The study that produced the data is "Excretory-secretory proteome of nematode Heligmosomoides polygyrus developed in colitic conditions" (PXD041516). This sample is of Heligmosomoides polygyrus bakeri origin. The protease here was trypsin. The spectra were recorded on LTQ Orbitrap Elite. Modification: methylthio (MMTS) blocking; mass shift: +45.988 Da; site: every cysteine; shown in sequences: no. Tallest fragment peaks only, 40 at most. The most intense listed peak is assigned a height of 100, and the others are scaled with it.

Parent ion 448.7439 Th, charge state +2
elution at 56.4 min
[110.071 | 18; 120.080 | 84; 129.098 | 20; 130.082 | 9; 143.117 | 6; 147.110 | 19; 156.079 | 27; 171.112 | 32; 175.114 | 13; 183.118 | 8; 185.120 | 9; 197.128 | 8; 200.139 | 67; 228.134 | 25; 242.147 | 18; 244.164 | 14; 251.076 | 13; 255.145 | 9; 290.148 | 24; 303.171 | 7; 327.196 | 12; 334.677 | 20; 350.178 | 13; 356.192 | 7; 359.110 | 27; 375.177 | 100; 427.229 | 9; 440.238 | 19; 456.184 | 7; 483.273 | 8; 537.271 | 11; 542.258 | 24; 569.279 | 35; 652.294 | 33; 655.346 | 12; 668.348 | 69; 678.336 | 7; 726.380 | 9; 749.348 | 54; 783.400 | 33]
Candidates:
- LGALDATVH (99%)
Formula: C39H65N11O13
Monoisotopic mass: 895.4763 Da
Error: -3.4 ppm
Matched intensity: 24%
Bond coverage: 8 of 8
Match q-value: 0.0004
From protein: Protein disulfide-isomerase A6 homolog (HPBE_LOCUS20511, A0A183GE00)
Protein's organism: Heligmosomoides polygyrus
Peak annotations:
y8	783.400
b2	171.112
y1	156.079
y5	542.258
parent-NH3++	440.238
imm H	110.071
b3	242.147
y6	655.346
y7	726.380
y2	255.145
y4	427.229
y3	356.192
a2	143.117